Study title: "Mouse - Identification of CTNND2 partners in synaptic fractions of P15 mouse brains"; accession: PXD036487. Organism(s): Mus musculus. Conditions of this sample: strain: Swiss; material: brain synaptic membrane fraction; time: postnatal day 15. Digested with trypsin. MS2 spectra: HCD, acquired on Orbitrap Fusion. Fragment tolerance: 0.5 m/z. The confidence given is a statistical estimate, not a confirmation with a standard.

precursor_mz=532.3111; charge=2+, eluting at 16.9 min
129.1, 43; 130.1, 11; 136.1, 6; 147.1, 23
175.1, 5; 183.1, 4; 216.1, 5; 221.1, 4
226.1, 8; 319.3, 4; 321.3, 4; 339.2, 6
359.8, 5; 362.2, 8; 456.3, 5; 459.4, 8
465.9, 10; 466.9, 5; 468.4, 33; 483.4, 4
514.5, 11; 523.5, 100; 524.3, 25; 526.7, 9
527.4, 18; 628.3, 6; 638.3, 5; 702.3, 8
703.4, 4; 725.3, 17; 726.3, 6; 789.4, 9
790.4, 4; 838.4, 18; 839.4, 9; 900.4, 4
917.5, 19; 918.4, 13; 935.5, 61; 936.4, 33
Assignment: KPLSFESKK
Assignment confidence: confident
Lower-ranked matches: none close
Mods: none; Elemental formula: C49H82N12O14; Theoretical neutral mass: 1062.6073 Da; Precursor mass error: +0.3 ppm; Matched intensity: 77%; Cleavages seen: 7 of 8; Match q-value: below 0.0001; Protein match: Cadherin-20 (Cdh20, Q9Z0M3); Protein positions: 339-347; Precursor neutral mass: 1062.608 Da; Order not shown by the fragments: F5-E6
Peak annotations: 129.1 = y1-H2O, 147.1 = y1, 226.1 = b2, 321.3 = b3-H2O, 339.2 = b3, 362.2 = y3, 468.4 = y8²⁺, 523.5 = prec-H2O²⁺, 524.3 = prec-NH3²⁺, 638.3 = y5, 702.3 = b6, 703.4 = b6+i, 725.3 = y6, 726.3 = y6+i, 789.4 = b7, 790.4 = b7+i, 838.4 = y7, 839.4 = y7+i, 900.4 = b8-NH3, 917.5 = b8, 935.5 = y8, 936.4 = y8+i